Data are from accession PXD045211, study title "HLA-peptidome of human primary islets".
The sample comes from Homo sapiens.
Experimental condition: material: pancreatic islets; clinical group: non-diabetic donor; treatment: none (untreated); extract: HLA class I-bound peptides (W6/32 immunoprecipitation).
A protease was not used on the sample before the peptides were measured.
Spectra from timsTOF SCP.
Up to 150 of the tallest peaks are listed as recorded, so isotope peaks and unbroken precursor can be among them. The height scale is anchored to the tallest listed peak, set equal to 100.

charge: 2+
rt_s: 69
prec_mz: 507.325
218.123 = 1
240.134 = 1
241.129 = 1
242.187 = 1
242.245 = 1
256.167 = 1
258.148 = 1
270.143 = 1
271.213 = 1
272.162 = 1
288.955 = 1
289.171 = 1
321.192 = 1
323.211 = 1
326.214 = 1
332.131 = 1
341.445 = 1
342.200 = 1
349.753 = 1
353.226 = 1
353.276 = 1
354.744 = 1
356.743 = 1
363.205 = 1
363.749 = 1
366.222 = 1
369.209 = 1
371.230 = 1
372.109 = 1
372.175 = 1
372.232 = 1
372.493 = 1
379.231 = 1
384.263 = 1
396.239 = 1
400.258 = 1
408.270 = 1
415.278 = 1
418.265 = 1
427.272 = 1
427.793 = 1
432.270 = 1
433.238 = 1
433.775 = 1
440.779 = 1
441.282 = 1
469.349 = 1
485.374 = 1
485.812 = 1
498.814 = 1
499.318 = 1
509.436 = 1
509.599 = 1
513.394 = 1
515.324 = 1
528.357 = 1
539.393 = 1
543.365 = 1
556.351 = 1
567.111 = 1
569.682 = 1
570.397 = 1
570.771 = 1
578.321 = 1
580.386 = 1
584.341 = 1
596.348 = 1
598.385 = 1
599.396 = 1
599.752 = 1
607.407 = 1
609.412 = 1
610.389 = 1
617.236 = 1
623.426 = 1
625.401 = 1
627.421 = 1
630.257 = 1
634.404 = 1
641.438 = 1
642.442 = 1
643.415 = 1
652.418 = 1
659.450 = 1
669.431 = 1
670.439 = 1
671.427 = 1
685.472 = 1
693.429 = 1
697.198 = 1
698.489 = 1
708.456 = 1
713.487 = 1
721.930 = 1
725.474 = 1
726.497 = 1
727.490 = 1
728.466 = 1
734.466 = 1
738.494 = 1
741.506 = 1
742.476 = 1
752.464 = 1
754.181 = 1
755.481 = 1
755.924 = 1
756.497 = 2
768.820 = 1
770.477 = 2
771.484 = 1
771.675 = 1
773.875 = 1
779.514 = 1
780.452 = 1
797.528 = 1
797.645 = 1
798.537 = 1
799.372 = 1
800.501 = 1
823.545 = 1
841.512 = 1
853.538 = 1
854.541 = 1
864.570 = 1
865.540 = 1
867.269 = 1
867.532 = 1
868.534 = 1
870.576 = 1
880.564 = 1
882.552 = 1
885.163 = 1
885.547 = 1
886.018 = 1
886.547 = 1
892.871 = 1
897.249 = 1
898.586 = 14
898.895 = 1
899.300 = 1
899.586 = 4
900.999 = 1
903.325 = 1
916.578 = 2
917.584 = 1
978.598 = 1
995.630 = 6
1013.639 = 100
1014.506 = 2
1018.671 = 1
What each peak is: 515.324 y5 | 643.415 y6 +K | 756.497 y7 +I | 885.547 y8 +E | 258.148 b2 +KE | 371.230 b3 +I | 499.318 b4 +K | 627.421 b5 +K | 726.497 b6 +V | 363.749 b6^2+ | 797.528 b7 +A | 898.586 b8 +T | 270.143 y3-H2O | 369.209 y4-H2O | 625.401 y6-H2O | 738.494 y7-H2O | 867.532 y8-H2O | 240.134 b2-H2O | 353.226 b3-H2O | 609.412 b5-H2O | 610.389 b5-NH3 | 354.744 b6-H2O^2+ | 779.514 b7-H2O | 880.564 b8-H2O | 440.779 b8-H2O^2+ | 441.282 b8-NH3^2+ | 698.489 a6 | 870.576 a8 | 498.814 parent-NH3^2+ | 1013.639 parent | 372.232 b3 M+1 | 727.490 b6 M+1 | 798.537 b7 M+1 | 868.534 y8-H2O M+1 | 886.547 y8 M+1 | 899.586 b8 M+1
Proposed peptide: KEIKKVATP
Match probability: 99%
Monoisotopic mass: 1012.6281 Da
Share of listed intensity explained: 82%
Taxon: Homo sapiens
Observed mass: 1012.635 Da
Residues whose order the peaks leave open: none